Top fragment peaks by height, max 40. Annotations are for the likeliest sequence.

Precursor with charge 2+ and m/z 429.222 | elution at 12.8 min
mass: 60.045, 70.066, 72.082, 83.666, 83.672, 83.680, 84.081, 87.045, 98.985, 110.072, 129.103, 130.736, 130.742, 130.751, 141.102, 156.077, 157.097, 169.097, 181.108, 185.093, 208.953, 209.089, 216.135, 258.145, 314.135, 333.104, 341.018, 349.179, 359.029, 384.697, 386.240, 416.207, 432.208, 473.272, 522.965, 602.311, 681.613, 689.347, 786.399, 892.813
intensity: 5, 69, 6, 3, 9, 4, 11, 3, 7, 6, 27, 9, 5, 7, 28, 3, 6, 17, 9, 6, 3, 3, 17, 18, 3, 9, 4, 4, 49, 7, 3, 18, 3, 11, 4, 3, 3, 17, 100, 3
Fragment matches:
* 258.145 = y3
* 386.240 = y4
* 473.272 = y5
* 602.311 = y6
* 689.347 = y7
* 786.399 = y8
* 169.097 = b2
* 349.179 = b7++
* 384.697 = b8++
* 141.102 = a2
* 157.097 = int PS-CO
* 185.093 = int PS
* 216.135 = int SK
* 314.135 = int PSE
* 432.208 = int SESK
* 60.045 = imm(S)
* 70.066 = imm(P)
* 84.081 = imm(K-NH3)
Interpretation: APSESKPAA
Confidence: 99%
Modified residues: none | Elemental formula: C36H60N10O14 | Calculated mass: 856.4290 Da | Explained intensity: 63% | Bonds covered: 8 of 8 | Protein: Phosphatidate phosphatase LPIN2 (LPIN2, Q92539) | Location: 372-380 | Taxon: Homo sapiens | Order taken from the database: none

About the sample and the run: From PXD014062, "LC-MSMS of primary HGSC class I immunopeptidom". The sample analysed here came from Homo sapiens. Digestion protocol: none (no protease). Instrument for these spectra: Q Exactive HF.